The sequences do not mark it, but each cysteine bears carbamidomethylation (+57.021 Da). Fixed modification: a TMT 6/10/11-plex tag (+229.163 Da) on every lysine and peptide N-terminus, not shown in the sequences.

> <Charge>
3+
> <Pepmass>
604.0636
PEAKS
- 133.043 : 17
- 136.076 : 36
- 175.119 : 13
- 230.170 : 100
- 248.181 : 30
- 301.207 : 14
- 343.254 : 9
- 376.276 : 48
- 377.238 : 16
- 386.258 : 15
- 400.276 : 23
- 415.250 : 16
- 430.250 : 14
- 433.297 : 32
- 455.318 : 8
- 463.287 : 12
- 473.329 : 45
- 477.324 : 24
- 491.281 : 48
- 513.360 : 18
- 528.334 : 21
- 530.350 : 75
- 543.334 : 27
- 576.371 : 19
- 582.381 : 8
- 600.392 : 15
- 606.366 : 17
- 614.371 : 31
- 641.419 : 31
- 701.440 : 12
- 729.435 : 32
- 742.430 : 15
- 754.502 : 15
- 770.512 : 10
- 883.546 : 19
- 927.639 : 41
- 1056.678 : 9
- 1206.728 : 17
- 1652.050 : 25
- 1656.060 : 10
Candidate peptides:
  GQLLIEPKPK [confident]
Formula: C76[13C]12H151N16[15N]3O20
Order taken from the database: G1-Q2, P7-K8
Interpreted peaks: 230.170 cleaved tag; 376.276 y_1+; 415.250 b_2+; 455.318 y_2-H2O+; 473.329 y_2+; 528.334 b_3+; 641.419 b_4+; 754.502 b_5+; 883.546 b_6+; 927.639 y_4+; 1056.678 y_5+

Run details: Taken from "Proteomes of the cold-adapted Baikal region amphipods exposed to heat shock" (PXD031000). Sample conditions: organism: Eulimnogammarus cyaneus; material: whole body; mixed conditions: heat shock (24.6 °C, 24 h), control 6 °C before and after exposition, pooled reference. Digestion: trypsin. MS/MS acquired on Q Exactive. Note that fragments of known charge are reported as if singly charged.